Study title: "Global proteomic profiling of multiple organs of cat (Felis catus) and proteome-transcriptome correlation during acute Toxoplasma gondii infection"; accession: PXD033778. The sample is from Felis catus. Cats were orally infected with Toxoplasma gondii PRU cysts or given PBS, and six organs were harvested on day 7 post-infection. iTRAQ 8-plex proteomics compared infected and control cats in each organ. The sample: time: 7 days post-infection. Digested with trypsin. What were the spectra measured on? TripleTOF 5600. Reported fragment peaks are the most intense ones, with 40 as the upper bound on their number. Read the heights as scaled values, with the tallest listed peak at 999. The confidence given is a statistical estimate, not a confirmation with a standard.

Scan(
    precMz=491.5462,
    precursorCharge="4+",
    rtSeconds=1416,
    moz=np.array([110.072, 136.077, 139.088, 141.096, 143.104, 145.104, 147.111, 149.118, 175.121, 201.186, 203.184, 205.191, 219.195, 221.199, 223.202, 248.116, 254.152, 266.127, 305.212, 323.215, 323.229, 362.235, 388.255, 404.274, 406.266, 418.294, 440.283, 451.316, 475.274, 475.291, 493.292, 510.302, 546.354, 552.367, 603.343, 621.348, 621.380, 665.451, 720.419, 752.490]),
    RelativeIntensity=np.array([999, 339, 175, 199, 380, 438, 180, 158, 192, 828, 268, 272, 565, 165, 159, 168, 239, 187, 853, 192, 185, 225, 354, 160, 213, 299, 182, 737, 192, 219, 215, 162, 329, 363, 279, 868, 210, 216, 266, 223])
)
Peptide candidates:
#1 (itraq8)-TSQVILGAHSITK(itraq8) - fairly confident, 90%
Chemical formula: C73[13C]14H151N23[15N]2O25 | Mass error: -8.5 ppm | Bonds covered: 8 of 12 | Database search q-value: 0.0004 | Measured neutral mass: 1962.156 Da | Order not shown by the fragments: I5-H9
Annotation: 451.316: y1, 552.367: y2, 665.451: y3, 752.490: y4, 406.266: b1, 493.292: b2, 621.348: b3, 720.419: b4, 475.274: b2-H2O, 603.343: b3-H2O, 266.127: GAH internal, 110.072: H immonium, 305.212: cleaved tag